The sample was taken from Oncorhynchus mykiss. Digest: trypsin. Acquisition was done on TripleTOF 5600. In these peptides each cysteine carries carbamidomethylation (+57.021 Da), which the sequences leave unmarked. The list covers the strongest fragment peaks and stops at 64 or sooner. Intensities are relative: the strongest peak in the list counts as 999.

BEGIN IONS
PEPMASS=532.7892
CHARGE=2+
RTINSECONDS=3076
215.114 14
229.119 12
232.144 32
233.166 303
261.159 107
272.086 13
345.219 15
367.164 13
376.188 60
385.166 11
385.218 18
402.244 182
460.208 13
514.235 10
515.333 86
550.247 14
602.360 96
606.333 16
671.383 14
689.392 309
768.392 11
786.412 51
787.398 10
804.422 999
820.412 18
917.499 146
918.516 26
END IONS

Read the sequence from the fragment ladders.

Precursor m/z = 532.7892, charge = 2+, neutral mass = 1063.564 Da.

The y ladder begins at 19.018 (water plus a proton) and is read from the C-terminus:
y2 232.144: +213.126 = a gap (could be G + R, or N + V, in either order)
y3 345.219: +113.075 = L/I
y4 402.244: +57.025 = G
y5 515.333: +113.089 = L/I
y6 602.360: +87.027 = S
y7 689.392: +87.032 = S
y8 804.422: +115.030 = D
y9 917.499: +113.077 = L/I
Spacing between the final y ion and MH+: 147.07 = F

From the N-terminus, the b series, with one proton (1.007) as its origin:
b2 261.159: +260.152 = a gap (could be F + L/I, in either order)
b3 376.188: +115.029 = D
b5 550.247: +174.059 = perhaps S + S

Sequence with mass gaps: FLDSSLGL<213.126>. Mass does not tell L from I, so L stands for either.

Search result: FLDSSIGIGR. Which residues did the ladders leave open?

GR weighs 213.123, for the gap of 213.126.
The peptide's calculated mass is 1063.566 Da.

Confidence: very strong, 99%
Marked peaks:
232.144  y2
345.219  y3
402.244  y4
515.333  y5
602.360  y6
689.392  y7
804.422  y8
917.499  y9
261.159  b2
376.188  b3
550.247  b5
215.114  y2-NH3
385.218  y4-NH3
671.383  y7-H2O
786.412  y8-H2O
787.398  y8-NH3
233.166  a2
229.119  internal LD